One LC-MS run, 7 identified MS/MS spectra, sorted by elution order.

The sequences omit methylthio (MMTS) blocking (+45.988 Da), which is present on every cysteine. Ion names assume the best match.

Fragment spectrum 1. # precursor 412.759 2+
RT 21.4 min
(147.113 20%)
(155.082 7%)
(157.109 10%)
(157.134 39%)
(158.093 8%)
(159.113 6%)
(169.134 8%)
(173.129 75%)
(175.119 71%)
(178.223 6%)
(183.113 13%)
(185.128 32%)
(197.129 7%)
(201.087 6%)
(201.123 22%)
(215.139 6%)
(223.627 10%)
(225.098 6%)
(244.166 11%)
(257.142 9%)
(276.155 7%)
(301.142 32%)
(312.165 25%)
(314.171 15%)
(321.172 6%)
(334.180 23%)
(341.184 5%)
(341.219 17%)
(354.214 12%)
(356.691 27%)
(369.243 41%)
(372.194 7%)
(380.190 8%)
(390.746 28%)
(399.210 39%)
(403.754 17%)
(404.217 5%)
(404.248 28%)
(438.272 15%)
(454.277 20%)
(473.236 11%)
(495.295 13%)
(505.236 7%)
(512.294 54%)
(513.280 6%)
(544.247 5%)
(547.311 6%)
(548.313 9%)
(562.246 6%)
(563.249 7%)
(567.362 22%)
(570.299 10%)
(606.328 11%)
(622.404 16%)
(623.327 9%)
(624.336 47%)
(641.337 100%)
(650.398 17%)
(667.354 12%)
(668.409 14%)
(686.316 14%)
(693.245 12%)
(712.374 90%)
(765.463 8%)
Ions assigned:
175.119,y1 +R
567.362,y5
668.409,y6 +T
454.277,b4
650.398,b6 +PV
157.109,y1-H2O
158.093,y1-NH3
354.214,y3-NH3
622.404,a6
403.754,p-H2O^2
404.248,p-NH3^2
Rank 1: RTPVPVR (prob. 95%)
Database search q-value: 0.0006
Protein match: Interleukin enhancer-binding factor 3 (Ilf3, Q9Z1X4)
Measured neutral mass: 823.503 Da

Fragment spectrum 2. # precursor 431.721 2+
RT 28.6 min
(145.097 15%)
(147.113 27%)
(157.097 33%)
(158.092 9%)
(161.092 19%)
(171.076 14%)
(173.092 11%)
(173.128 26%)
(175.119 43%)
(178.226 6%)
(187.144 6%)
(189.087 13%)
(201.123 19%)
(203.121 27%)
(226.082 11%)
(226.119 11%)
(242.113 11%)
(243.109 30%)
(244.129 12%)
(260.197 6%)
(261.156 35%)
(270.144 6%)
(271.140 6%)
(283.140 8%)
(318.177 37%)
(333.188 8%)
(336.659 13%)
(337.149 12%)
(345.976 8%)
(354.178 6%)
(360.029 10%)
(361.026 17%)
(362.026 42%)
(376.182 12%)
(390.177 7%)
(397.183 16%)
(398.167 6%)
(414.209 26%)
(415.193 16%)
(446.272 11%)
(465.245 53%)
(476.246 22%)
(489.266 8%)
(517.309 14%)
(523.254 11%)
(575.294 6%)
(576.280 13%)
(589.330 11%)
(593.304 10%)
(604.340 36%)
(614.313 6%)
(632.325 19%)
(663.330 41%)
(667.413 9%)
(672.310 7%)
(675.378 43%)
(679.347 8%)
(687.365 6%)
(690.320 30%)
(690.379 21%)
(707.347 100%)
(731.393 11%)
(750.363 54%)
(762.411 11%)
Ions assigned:
147.113,y1 +K
632.325,y5
731.393,y6 +V
614.313,y5-H2O
203.121,a2
Rank 1: MVEEVQK (prob. 90%)
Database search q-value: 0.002
Protein match: Pleiotropic regulator 1 (Plrg1, Q922V4)
Measured neutral mass: 861.427 Da
Likely also present: GVNQFGNK (2+, m/z 432.22): b2 157.097, y2 261.156, b3 271.140, y3 318.177, y4 465.245, y5 593.304, y6 707.347

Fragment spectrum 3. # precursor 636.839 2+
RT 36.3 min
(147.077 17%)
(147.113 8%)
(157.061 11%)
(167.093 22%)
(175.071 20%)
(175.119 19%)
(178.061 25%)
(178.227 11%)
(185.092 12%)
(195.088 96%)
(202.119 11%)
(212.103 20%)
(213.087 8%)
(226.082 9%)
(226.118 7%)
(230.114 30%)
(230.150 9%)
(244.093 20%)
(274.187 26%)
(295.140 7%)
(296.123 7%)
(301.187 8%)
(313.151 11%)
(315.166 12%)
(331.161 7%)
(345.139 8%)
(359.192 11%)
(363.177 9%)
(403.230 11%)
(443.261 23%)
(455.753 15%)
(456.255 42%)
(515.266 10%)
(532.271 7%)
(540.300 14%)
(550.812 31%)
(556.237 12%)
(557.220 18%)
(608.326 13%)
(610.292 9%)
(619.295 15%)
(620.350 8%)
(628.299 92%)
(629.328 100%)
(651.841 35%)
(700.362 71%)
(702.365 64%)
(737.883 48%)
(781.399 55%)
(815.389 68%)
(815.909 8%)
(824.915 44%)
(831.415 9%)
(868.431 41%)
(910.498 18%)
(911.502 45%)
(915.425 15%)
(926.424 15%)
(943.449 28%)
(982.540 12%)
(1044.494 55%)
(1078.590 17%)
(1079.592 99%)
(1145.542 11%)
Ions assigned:
147.113,y1 +K
443.261,y4 +PQA
910.498,y8
455.753,y8^2
1078.590,y10 +PA
608.326,y11^2 +H
195.088,b2 +GH
363.177,b4 +PA
167.093,a2
Rank 1: GHPAPQELPQAK (prob. 90%)
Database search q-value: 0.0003
Protein match: Hypermethylated in cancer 2 protein (Hic2, Q9JLZ6)
Measured neutral mass: 1271.663 Da

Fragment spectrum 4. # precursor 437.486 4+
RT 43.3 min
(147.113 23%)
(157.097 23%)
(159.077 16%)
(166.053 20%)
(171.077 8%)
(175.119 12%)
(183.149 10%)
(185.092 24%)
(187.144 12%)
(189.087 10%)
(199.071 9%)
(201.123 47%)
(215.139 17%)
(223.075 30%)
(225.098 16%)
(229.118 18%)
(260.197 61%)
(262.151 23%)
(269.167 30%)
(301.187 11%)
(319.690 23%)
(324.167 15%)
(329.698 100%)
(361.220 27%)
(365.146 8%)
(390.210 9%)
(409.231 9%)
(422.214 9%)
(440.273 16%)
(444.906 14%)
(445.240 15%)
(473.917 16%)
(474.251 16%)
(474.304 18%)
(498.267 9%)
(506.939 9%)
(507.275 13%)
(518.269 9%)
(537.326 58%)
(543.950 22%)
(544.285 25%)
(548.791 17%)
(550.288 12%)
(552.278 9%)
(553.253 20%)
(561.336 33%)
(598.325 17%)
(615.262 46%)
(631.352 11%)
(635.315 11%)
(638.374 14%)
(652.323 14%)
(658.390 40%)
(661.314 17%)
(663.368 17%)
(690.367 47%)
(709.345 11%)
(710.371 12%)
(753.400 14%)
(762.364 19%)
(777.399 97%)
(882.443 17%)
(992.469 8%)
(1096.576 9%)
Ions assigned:
147.113,y1 +K
440.273,y3 +HR
537.326,y4 +P
269.167,y4^2
638.374,y5 +T
319.690,y5^2
753.400,y6 +D
882.443,y7 +E
498.267,y8^2 +L
1096.576,y9 +T
548.791,y9^2
598.325,y10^2 +V
444.906,y11^3 +H
710.371,y12^2 +S
473.917,y12^3
506.939,y13^3 +V
229.118,b2 +VE
552.278,b5 +VSH
201.123,a2
324.167,int VSH
445.240,y11^3 isotope
474.251,y12^3 isotope
507.275,y13^3 isotope
Rank 1: VEVSHVTLEDTPHRK (prob. 99%)
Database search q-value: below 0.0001
Protein match: Zinc finger CCCH domain-containing protein 13 (Zc3h13, E9Q784)
Measured neutral mass: 1745.915 Da

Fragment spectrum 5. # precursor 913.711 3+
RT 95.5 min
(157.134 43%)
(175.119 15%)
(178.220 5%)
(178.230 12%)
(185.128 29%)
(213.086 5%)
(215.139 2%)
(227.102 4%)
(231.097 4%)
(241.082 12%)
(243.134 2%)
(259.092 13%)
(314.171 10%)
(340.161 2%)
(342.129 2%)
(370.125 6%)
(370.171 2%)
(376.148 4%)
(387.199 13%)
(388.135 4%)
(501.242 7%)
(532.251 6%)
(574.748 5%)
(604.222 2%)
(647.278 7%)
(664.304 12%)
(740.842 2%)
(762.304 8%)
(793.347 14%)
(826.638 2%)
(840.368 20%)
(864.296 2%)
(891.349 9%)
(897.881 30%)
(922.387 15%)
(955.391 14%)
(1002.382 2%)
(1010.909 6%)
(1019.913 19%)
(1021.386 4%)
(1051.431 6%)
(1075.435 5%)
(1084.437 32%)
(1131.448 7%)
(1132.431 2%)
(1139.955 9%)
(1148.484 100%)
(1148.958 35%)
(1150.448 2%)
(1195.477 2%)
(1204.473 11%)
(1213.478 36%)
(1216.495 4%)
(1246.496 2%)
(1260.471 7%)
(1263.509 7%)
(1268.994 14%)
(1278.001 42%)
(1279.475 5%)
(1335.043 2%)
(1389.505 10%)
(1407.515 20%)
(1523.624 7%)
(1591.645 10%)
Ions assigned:
175.119,y1 +R
387.199,y3 +PD
501.242,y4 +N
664.304,y5 +Y
793.347,y6 +E
922.387,y7 +E
1051.431,y8 +E
1148.484,y9 +P
574.748,y9^2
1263.509,y10 +D
1523.624,y12 +PY
840.368,y13^2 +R
897.881,y14^2 +D
955.391,y15^2 +D
1019.913,y16^2 +E
1084.437,y17^2 +E
1148.958,y18^2 +E
1213.478,y19^2 +E
1278.001,y20^2 +E
185.128,b2 +AL
314.171,b3 +E
1216.495,b10
1591.645,b13 +PYD
370.171,y3-NH3
647.278,y5-NH3
1131.448,y9-NH3
1010.909,y16-H2O^2
1075.435,y17-H2O^2
1139.955,y18-H2O^2
1204.473,y19-H2O^2
1268.994,y20-H2O^2
157.134,a2
213.086,int DP
215.139,int LE-CO
227.102,int PE
231.097,int EE-CO
241.082,int EE-H2O
243.134,int LE
259.092,int EE
342.129,int DPE
370.125,int EEE-H2O
376.148,int PYD
388.135,int EEE
532.251,int DRPY
Rank 1: ALEEEEEDDRPYDPEEEYNPDR (prob. 99%)
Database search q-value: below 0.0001
Protein match: Death-inducer obliterator 1 (Dido1, Q8C9B9)
Measured neutral mass: 2738.111 Da

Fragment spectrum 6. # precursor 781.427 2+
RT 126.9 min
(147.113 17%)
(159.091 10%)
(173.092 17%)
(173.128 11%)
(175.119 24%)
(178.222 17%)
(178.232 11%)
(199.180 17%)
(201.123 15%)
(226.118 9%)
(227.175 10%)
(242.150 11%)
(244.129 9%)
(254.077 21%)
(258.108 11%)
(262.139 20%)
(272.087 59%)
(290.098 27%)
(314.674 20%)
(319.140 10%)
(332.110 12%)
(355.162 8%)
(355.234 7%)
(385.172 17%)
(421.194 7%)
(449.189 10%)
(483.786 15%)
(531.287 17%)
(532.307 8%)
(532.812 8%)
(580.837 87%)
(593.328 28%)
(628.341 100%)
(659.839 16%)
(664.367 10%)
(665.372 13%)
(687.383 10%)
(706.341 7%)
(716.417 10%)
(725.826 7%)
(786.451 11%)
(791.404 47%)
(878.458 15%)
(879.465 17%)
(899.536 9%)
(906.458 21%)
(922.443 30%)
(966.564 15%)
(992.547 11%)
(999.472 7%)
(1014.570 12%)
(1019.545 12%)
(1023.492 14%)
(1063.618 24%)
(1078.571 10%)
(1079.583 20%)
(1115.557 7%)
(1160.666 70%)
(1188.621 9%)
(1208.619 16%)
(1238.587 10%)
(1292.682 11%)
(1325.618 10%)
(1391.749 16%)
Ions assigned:
147.113,y1 +K
593.328,y5
664.367,y6 +A
878.458,y8 +DV
1078.571,y10 +SI
227.175,b2 +IL
355.234,b3 +Q
199.180,a2
Rank 1: ILQESIDVAPFTTK (prob. 90%)
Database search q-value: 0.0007
Protein match: Probable JmjC domain-containing histone demethylation protein 2C (Jmjd1c, Q69ZK6)
Measured neutral mass: 1560.839 Da
Likely also present: DSSLPPHILEVIDK (2+, m/z 781.93): y2 262.139, b3 290.098, y6 716.417, y8 966.564, y9 1063.618, y10 1160.666, b11 1188.621

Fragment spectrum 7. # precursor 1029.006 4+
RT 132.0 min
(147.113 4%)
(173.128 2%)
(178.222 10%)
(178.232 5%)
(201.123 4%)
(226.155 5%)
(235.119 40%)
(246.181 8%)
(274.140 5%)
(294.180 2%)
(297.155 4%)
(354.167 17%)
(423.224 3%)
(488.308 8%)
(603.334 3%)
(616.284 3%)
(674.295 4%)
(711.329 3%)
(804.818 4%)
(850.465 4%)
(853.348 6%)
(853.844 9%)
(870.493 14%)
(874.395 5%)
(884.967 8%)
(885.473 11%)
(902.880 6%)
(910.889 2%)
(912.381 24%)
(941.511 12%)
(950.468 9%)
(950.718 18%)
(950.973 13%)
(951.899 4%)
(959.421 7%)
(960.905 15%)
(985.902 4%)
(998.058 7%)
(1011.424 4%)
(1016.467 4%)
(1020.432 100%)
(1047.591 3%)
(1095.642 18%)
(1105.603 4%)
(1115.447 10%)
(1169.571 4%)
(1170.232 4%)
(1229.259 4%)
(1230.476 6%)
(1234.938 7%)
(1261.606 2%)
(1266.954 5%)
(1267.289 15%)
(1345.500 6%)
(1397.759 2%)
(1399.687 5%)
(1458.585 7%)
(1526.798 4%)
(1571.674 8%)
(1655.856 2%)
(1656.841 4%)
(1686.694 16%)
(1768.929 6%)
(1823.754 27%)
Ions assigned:
147.113,y1 +K
246.181,y2 +V
488.308,y4 +LE
603.334,y5 +D
870.493,y8 +PAV
1095.642,y10 +PK
1397.759,y13 +NST
1526.798,y14 +E
1655.856,y15 +E
1768.929,y16 +L
884.967,y16^2
941.511,y17^2 +I
998.058,y18^2 +I
1047.591,y19^2 +V
1266.954,y34^3
950.468,y34^4
201.123,b2 +LS
297.155,b3-H2O
173.128,a2
885.473,y16^2 isotope
950.718,y34^4 isotope
950.973,y34^4 2nd isotope
1267.289,y34^3 isotope
Rank 1: LSNPPVENSSYKNDDDEDVIILEENSTPKPAVDLEVK (prob. 90%)
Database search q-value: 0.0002
Protein match: MORC family CW-type zinc finger protein 3 (Morc3, F7BJB9)
Measured neutral mass: 4111.995 Da

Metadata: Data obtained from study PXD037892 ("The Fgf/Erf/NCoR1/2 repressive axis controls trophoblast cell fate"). This sample is of Mus musculus origin. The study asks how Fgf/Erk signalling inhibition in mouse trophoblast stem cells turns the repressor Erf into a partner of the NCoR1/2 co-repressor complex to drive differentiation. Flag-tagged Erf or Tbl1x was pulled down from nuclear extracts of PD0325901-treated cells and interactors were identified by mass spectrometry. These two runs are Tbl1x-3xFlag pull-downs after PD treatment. Sample conditions: strain: TSGFP trophoblast stem cell line; material: trophoblast stem cells; genotype: Tbl1x-3xFlag overexpression; treatment: PD0325901; dose: 3 µM; extract: anti-FLAG co-immunoprecipitation of nuclear extract, on-bead digest; method: Orbitrap Fusion Lumos. Peptides were generated by digestion with trypsin. Which fragmentation method? HCD.